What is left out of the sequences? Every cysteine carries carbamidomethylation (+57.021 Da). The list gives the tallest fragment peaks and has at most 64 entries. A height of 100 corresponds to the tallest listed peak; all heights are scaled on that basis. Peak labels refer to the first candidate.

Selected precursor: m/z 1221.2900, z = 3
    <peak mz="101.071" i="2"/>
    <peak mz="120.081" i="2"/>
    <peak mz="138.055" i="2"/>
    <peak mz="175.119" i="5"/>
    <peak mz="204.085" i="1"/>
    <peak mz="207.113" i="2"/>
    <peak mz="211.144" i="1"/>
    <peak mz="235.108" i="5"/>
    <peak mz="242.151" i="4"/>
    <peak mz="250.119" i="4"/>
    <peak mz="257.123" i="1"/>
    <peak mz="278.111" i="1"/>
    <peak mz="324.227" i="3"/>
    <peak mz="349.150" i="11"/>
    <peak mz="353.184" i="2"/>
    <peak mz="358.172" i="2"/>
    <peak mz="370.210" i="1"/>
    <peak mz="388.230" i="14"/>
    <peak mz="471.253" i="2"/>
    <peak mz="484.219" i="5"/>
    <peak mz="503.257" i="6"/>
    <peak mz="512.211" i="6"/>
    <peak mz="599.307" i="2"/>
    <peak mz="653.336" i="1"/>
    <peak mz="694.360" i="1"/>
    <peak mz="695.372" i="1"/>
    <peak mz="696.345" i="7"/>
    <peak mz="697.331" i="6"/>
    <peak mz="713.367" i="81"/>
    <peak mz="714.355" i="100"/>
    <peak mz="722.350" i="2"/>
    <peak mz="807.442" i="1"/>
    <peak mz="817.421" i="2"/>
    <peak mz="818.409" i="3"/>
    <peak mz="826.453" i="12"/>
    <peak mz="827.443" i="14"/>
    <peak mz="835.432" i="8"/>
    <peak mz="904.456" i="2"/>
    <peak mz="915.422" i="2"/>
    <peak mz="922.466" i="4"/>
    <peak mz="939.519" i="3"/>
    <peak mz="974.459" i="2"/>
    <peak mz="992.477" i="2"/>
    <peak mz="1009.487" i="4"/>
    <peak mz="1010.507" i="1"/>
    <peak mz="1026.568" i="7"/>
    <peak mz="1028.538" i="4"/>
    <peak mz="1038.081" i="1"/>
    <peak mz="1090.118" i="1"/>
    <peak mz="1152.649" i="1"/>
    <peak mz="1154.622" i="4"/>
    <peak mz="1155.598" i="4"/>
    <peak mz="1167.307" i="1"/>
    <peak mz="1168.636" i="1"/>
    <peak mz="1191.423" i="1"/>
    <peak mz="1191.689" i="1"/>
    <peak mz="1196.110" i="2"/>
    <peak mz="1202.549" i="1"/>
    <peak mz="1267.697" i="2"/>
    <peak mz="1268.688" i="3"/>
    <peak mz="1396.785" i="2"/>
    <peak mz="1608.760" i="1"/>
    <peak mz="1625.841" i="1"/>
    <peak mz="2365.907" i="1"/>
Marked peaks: y1 at 175.119 | y3 at 388.230 | y6 at 713.367 | y7 at 826.453 | y9 at 1026.568 | y10 at 1154.622 | y11 at 1267.697 | y14 at 1625.841 | b2 at 235.108 | b3 at 349.150 | b4 at 512.211 | b6 at 722.350 | b7 at 835.432 | b8 at 922.466 | b9 at 1009.487 | y6-17 at 696.345 | b7-18 at 817.421 | b7-17 at 818.409 | b8-18 at 904.456 | b9-17 at 992.477 | a2 at 207.113 | a4 at 484.219 | a7 at 807.442 | internal PL at 211.144 | internal IQ at 242.151 | internal NY-28 at 250.119 | internal NY at 278.111 | internal PLL at 324.227 | internal QLQ at 370.210 | imm(Q) at 101.071 | imm(F) at 120.081
Putative IDs:
1. SFNYPLLSSPGDQFEIQLTQ[+0.9840]QLQSLIPNNNVR 0.30
2. SFNYPLLSSPGDQFEIQLTQQ[+0.9840]LQSLIPNNNVR 0.25
3. SFNYPLLSSPGDQFEIQLTQQLQ[+0.9840]SLIPNNNVR 0.20
4. SFNYPLLSSPGDQFEIQLTQQLQSLIPNN[+0.9840]NVR 0.10
The doubt is over which residue is modified.

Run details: Source organism: Homo sapiens. Conditions of this sample: material: ejaculated spermatozoa. The enzyme used for digestion was trypsin. Fragmented by HCD.